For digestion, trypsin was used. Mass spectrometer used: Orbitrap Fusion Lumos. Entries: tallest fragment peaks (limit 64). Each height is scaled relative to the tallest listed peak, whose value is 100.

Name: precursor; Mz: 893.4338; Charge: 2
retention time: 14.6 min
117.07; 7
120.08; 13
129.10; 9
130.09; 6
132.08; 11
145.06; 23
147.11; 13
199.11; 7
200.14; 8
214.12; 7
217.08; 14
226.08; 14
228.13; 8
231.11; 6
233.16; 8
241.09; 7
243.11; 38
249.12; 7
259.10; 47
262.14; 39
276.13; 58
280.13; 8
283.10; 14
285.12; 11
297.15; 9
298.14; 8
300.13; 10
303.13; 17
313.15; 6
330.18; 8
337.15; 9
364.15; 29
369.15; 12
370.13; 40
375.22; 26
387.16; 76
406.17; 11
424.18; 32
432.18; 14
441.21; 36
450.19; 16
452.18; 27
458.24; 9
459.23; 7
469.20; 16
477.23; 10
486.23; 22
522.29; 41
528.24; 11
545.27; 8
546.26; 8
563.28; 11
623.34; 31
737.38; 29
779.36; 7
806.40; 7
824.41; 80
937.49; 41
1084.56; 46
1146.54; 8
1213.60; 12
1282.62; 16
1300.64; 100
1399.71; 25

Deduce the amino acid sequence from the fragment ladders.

The precursor ion (m/z 893.4338, charge 2+) has a neutral mass of 1784.853 Da.

y-ion series, C-terminus onward, starting at 19.018 (water plus a proton):
y1 147.11: +128.09 = K
y2 262.14: +115.03 = D
y3 375.22: +113.08 = L/I
y4 522.29: +147.07 = F
y5 623.34: +101.05 = T
y6 737.38: +114.04 = N
y7 824.41: +87.03 = S
y8 937.49: +113.08 = L/I
y9 1084.56: +147.07 = F
y10 1213.60: +129.04 = E
y11 1300.64: +87.04 = S
y12 1399.71: +99.07 = V
Last y -> MH+ (whole peptide): 386.15 = a gap (residues unknown)

b ladder, starting at 1.007 for a proton, read from the N-terminus:
b2 145.06: +144.05 = a gap (could be G + S, in either order)
b3 259.10: +114.04 = N
b4 387.16: +128.06 = Q
b5 486.23: +99.07 = V

Result: [144.05 Da]NQVSEFLSNTFLDK, incomplete where a mass is shown. L stands for leucine or isoleucine, which have the same mass.

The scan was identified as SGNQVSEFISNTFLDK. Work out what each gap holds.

144.05 = SG (calculated 144.053)
Its calculated mass is 1784.858 Da, and the precursor gives 1784.853.

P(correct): 99%
Assignments:
m/z 117.07: a2
m/z 120.08: imm(F)
m/z 129.10: y1-H2O
m/z 130.09: y1-NH3
m/z 145.06: b2
m/z 147.11: y1
m/z 200.14: int QV-CO
m/z 217.08: int SE
m/z 228.13: int QV
m/z 231.11: a3
m/z 241.09: b3-H2O
m/z 243.11: int NQ
m/z 249.12: int TF
m/z 259.10: b3
m/z 262.14: y2
m/z 285.12: int SNT-H2O
m/z 300.13: int GNQ
m/z 303.13: int SNT
m/z 364.15: int SEF
m/z 369.15: b4-H2O
m/z 370.13: b4-NH3
m/z 375.22: y3
m/z 387.16: b4
m/z 458.24: a5
m/z 469.20: b5-NH3
m/z 477.23: int SEFI
m/z 486.23: b5
m/z 522.29: y4
m/z 623.34: y5
m/z 737.38: y6
m/z 806.40: y7-H2O
m/z 824.41: y7
m/z 937.49: y8
m/z 1084.56: y9
m/z 1213.60: y10
m/z 1282.62: y11-H2O
m/z 1300.64: y11
m/z 1399.71: y12